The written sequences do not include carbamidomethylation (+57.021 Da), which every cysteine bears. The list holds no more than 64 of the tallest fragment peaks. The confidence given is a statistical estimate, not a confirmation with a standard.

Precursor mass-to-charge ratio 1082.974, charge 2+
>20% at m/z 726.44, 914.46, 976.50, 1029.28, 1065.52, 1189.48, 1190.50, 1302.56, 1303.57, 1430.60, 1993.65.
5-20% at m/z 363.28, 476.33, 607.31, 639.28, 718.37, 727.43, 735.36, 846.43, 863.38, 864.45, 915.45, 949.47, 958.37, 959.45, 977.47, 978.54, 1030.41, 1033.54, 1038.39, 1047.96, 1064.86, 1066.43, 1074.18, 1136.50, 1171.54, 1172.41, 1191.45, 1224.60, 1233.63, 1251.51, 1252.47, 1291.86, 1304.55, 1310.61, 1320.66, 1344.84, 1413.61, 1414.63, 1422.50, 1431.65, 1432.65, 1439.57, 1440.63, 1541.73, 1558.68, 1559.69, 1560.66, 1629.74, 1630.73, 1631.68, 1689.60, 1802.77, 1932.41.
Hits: {"LCDFAQQICDGMSYLESK": "secure, 99%"}
Mods: only the fixed ones | Molecular formula: C91H141N23O32S3 | Share of listed intensity explained: 74% | Bond coverage: 11 of 17 | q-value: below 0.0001
Fragment annotation: y3 (363.28), y4 (476.33), b5 (607.31), y5 (639.28), b6-NH3 (718.37), y6 (726.44), y6 13C (727.43), b6 (735.36), b7-NH3 (846.43), b7 (863.38), b7 13C (864.45), y8 (914.46), y8 13C (915.45), b8-H2O (958.37), b8-NH3 (959.45), b8 (976.50), b8 13C (977.47), p-H2O^2 (1074.18), b9 (1136.50), y10-H2O (1171.54), y10 (1189.48), y10 13C (1190.50), b10 (1251.51), b10 13C (1252.47), y11 (1302.56), y11 13C (1303.57), y12-NH3 (1413.61), y12-NH3 13C (1414.63), b12-NH3 (1422.50), y12 (1430.60), y12 13C (1431.65), b12 (1439.57), b12 13C (1440.63), y13-NH3 (1541.73), y13 (1558.68), y13 13C (1559.69), y14 (1629.74), y14 13C (1630.73), b14 (1689.60), b15 (1802.77)

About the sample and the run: Source species: Magallana gigas. Conditions of this sample: material: gill mitochondria; extract: phosphoprotein-enriched mitochondrial proteins. The digestion used trypsin. Low-resolution MS/MS; allow 0.5 m/z on fragment masses.